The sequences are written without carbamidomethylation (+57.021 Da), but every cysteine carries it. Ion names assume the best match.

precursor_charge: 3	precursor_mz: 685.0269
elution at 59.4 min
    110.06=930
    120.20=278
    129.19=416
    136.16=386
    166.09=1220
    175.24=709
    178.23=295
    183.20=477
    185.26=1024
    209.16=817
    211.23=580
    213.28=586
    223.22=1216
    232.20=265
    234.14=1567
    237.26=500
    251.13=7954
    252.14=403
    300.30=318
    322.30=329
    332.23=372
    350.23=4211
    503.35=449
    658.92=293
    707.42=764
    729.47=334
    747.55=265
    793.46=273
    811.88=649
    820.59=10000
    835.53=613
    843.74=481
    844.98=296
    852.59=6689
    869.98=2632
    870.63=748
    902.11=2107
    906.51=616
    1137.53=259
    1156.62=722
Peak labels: {"175.24": "y1 +R", "793.46": "y7", "747.55": "y13++", "852.59": "y15++ +PL", "902.11": "y16++ +V", "251.13": "b2 +LH", "350.23": "b3 +V", "234.14": "b2-NH3", "332.23": "b3-H2O", "223.22": "a2", "322.30": "a3", "110.06": "imm(H)"}
Assignment: LHVPLICITGRPESSM[Oxidation]AR
ID confidence: 0.90
Mods: oxidation on M16
Theoretical neutral mass: 2052.0609 Da
Matched intensity: 50%
Neutral mass: 2052.059 Da
Order not fixed by the main ion series: L1-H2, P4-L5, I6-R11, P12-A17

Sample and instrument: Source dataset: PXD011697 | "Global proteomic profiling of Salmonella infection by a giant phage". Sample details: organism: Salmonella enterica serovar Typhimurium; material: cells; medium: M9CA medium with glucose. Proteins were proteolysed with trypsin. These spectra were measured on Orbitrap Fusion Lumos. Expect fragment mass errors of up to 0.5 m/z.